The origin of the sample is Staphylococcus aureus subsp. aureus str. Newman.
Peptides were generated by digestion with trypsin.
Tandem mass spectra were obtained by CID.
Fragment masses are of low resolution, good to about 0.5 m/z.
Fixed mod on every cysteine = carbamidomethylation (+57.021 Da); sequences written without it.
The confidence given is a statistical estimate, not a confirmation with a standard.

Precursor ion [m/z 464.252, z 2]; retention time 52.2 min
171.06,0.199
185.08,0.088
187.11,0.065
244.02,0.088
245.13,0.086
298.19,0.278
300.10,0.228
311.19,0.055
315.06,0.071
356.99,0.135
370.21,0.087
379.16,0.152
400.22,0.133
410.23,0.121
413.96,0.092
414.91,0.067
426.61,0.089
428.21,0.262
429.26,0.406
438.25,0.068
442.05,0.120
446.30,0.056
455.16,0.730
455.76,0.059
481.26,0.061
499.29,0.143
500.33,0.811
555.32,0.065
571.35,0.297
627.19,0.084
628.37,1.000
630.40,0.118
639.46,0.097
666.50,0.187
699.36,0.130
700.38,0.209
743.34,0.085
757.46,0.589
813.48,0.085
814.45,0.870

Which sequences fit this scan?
{"IGEGAAMLR(+10)": "confident"}

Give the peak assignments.
171.06 -> b2+ | 185.08 -> y1+ | 298.19 -> y2+ | 300.10 -> b3+ | 379.16 -> y7++ | 400.22 -> a5+ | 410.23 -> b5-H2O+ | 428.21 -> b5+ | 429.26 -> y3+ | 455.16 -> parent-H2O++ | 481.26 -> b6-H2O+ | 499.29 -> b6+ | 500.33 -> y4+ | 571.35 -> y5+ | 628.37 -> y6+ | 630.40 -> b7+ | 743.34 -> b8+ | 757.46 -> y7+ | 814.45 -> y8+

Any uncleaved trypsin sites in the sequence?
The peptide contains none.

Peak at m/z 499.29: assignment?
The signal at m/z 499.29 corresponds to b6+, namely the first 6 residues (IGEGAA), charge 1+.

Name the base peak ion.
The peak at m/z 628.37 is assigned to y6+, which represents the last 6 residues (GAAMLR), charge 1+.

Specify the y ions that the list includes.
y1, y2, y3, y4, y5, y6, y7 and y8.